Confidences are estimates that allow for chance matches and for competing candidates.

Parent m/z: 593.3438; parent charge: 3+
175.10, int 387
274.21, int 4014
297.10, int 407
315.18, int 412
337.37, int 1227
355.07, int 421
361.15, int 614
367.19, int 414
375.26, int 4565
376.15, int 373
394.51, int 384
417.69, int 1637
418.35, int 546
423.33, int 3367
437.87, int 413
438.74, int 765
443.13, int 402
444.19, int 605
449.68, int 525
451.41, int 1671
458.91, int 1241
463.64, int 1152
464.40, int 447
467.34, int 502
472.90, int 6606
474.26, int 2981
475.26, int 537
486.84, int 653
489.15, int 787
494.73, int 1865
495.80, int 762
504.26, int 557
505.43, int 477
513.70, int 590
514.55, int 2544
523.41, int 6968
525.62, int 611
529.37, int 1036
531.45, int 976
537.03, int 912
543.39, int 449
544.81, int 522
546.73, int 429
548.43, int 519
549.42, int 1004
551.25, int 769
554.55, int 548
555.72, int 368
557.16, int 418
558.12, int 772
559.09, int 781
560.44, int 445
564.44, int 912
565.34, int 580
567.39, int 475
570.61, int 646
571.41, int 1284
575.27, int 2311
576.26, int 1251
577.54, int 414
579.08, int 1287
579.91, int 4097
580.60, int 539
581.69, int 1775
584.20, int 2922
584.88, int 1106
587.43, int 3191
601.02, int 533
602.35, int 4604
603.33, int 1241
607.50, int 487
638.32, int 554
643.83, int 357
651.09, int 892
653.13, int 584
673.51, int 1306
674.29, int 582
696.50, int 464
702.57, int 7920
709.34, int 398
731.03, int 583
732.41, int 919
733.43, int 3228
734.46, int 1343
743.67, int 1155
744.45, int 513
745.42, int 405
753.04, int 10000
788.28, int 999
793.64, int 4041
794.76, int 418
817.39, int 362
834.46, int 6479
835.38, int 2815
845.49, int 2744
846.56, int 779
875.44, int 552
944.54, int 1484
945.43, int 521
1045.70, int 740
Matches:
* [TMTpro]-LALADGVTMQVTVR, 0.99
Mods: a TMTpro tag on the N-terminus
Calculated mass: 1777.0092 Da
Mass error: +0.2 ppm
Explained intensity: 64%
Bonds covered: 10 of 13
Source protein: Coatomer subunit gamma-2 (COPG2, Q9UBF2)
Protein positions: 843-856
Protein's organism: Homo sapiens
Precursor neutral mass: 1777.010 Da
Order not shown by the fragments: A2-A4, D5-G6
Matched peaks: 175.10: y1, 274.21: y2, 337.37: b4^2, 375.26: y3, 376.15: y3+i, 417.69: y7^2, 418.35: b1, 423.33: b6^2, 467.34: y8^2, 472.90: b7^2, 474.26: y4, 475.26: y4+i, 514.55: b8-18^2, 523.41: b8^2, 579.91: b9-18^2 or y11-18^2, 587.43: precursor-18^3, 602.35: y5, 603.33: y5+i, 673.51: b4, 702.57: b11^2, 733.43: y6, 734.46: y6+i, 753.04: b12^2, 793.64: b13-18^2, 834.46: y7, 835.38: y7+i, 845.49: b6, 846.56: b6+i, 944.54: b7, 945.43: b7+i, 1045.70: b8

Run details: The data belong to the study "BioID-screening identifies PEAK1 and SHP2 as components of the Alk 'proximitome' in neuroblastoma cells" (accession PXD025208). Species of origin: Homo sapiens. Sample conditions: strain: neuroblastoma cell line expressing inducible ALK-BirA*; material: cells; extract: streptavidin pull-down of biotinylated proteins. The digest was prepared with trypsin. Acquisition details: instrument Orbitrap Fusion Lumos, fragmentation CID. Fragment tolerance: 0.5 m/z.